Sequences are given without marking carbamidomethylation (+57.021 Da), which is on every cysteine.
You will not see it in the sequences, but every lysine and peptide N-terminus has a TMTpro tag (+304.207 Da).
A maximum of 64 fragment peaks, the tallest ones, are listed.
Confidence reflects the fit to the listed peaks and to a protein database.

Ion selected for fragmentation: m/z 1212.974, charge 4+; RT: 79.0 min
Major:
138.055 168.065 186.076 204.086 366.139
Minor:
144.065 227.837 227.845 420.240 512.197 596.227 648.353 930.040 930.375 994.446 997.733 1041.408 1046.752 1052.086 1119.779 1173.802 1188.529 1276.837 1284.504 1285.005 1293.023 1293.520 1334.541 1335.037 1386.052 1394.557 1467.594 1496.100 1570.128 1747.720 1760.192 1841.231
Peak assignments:
ion	m/z
y4+	596.227
b1+ +D	420.240
b3+ +VE	648.353
b6+ +CGE	994.446
b8+ +GH	1188.529
b12+	1747.720
HexNAc fragment	138.055
HexNAc fragment	144.065
HexNAc-2H2O	168.065
HexNAc-H2O	186.076
HexNAc	204.086
HexHexNAc	366.139
HexHexNAcFuc	512.197
Y1+++	930.040
Y2+++	997.733
Y0++	1293.023
Y1++	1394.557
Y1+Fuc++	1467.594
Y2++	1496.100
Y1+++ 13C	930.375
Y0++ 13C	1293.520
Proposed sequence: DVECGEGHFCHDNQTCCR, glycosylated (about 2264 Da of glycan, composition uncertain) (90%)
Precursor neutral mass: 4847.867 Da

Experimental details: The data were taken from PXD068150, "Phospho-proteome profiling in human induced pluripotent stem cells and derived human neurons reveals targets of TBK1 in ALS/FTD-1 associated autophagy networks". The sample is from Homo sapiens. The sample: method: TMTpro 18-plex, Orbitrap HCD MS2. For digestion, trypsin was used. Peptides were fragmented with HCD.